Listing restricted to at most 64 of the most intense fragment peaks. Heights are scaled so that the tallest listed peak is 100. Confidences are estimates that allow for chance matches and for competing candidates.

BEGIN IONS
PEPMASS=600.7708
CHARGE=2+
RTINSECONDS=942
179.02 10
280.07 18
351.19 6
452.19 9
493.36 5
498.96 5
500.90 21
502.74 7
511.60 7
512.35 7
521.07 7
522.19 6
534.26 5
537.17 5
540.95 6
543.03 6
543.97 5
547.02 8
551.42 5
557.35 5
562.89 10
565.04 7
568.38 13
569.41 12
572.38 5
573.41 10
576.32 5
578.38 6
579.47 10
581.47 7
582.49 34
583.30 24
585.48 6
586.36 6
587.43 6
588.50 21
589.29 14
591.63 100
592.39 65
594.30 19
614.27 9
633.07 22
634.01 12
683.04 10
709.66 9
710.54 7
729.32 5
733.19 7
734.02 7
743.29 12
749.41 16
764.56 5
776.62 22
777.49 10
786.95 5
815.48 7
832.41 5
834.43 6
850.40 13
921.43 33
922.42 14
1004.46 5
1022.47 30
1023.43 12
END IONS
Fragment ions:
| m/z | ion |
|---|---|
| 179.02 | y1 |
| 280.07 | y2 |
| 351.19 | y3 |
| 452.19 | y4 |
| 834.43 | y8 |
| 572.38 | y11²⁺ |
| 749.41 | b8 |
| 850.40 | b9 |
| 921.43 | b10 |
| 1022.47 | b11 |
| 534.26 | y5-NH3 |
| 832.41 | b9-H2O |
| 1004.46 | b11-H2O |
| 591.63 | precursor-H2O²⁺ |
| 922.42 | b10 13C |
| 1023.43 | b11 13C |
Proposed sequence: GTAHPGEVTATC[Carbamidomethyl] [confident, 99%]
Molecular formula: C48H77N15O19S
Share of listed intensity explained: 35%
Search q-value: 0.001
Measured neutral mass: 1199.527 Da
Specificity: one end was not made by the enzyme

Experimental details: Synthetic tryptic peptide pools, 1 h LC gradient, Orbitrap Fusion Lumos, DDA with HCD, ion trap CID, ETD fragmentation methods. Sample conditions: run type: standard; material: synthetic tryptic peptide pool. The data were collected using CID fragmentation. Fragment tolerance: 0.5 m/z. The sample consists of synthetic peptides.